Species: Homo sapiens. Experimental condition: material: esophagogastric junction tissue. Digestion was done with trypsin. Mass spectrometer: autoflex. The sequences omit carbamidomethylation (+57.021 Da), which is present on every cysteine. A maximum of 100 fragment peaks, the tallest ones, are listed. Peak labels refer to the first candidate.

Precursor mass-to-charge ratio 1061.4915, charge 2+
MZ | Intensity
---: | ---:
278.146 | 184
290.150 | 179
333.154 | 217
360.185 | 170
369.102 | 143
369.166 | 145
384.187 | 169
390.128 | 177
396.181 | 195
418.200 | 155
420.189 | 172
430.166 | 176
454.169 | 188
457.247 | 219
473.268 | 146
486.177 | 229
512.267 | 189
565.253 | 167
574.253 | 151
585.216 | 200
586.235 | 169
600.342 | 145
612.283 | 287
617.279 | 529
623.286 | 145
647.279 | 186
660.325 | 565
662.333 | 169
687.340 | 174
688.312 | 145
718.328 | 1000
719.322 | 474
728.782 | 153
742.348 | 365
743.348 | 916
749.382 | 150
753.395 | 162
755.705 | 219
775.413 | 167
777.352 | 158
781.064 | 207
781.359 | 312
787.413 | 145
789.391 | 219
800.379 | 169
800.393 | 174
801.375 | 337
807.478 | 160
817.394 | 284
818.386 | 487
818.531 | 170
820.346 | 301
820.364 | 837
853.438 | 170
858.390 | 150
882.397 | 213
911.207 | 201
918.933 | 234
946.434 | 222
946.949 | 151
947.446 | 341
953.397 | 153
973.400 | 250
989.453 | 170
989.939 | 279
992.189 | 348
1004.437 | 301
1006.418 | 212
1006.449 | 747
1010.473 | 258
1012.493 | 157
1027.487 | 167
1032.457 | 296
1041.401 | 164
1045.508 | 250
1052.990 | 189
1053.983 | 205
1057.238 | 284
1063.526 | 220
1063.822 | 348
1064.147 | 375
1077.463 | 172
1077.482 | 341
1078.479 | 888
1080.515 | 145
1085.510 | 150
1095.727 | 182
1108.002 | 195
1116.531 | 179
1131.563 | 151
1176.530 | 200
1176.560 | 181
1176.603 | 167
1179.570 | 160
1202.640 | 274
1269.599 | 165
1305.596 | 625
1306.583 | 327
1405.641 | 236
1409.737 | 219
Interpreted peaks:
y2	290.15
y3	418.20
y5	660.33
y6	820.36
y7	1006.45
y8	1077.48
y9	1176.56
y10	1305.60
y15^2	918.93
b6	617.28
b7	718.33
b8	817.39
b9	946.43
b10	1045.51
b11	1116.53
b10-H2O	1027.49
precursor-NH3^2	1052.99
Match: GLDTETTVEVAWCELQDR
Confidence: very strong, 99%
Close rivals: n/a
Calculated mass: 2120.9684 Da; Error: -0.0 ppm; Share of listed intensity explained: 26%; Protein: Serine/threonine-protein kinase WNK1 (WNK1, Q9H4A3); Organism: Homo sapiens; Precursor neutral mass: 2120.968 Da; Residues the ladder does not order: G1-D3, T4-T6, E14-L15, D17-R18